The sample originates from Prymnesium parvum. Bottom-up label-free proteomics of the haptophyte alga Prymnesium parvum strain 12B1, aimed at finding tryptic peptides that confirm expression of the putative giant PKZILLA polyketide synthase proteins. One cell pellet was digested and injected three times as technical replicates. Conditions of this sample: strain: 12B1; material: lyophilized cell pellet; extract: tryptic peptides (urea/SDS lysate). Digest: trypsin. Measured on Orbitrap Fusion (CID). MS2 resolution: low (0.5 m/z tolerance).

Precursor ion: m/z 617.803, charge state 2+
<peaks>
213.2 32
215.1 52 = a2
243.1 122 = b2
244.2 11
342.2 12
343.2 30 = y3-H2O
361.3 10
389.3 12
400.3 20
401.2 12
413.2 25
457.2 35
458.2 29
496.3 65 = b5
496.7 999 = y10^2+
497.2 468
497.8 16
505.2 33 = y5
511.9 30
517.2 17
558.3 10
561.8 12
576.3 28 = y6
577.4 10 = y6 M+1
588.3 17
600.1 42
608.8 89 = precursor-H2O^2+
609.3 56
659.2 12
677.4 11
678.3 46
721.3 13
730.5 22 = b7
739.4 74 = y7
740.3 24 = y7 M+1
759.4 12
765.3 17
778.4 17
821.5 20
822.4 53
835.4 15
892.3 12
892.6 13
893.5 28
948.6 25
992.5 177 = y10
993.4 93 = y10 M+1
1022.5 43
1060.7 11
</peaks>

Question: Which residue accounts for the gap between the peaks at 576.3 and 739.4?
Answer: The gap amounts to 163.1; the matching residue is tyrosine (Y) at residue mass 163.1.

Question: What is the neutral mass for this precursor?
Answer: 1233.591 Da, found by subtracting 1.00728 from the m/z and multiplying the difference by 2.

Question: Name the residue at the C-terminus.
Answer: R, that is, arginine.

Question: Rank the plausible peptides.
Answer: IEPGVYAGSGER
Confidence: 0.99

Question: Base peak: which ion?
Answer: m/z 496.7 is assigned as y10^2+, that is, the last 10 residues (PGVYAGSGER), charge 2+.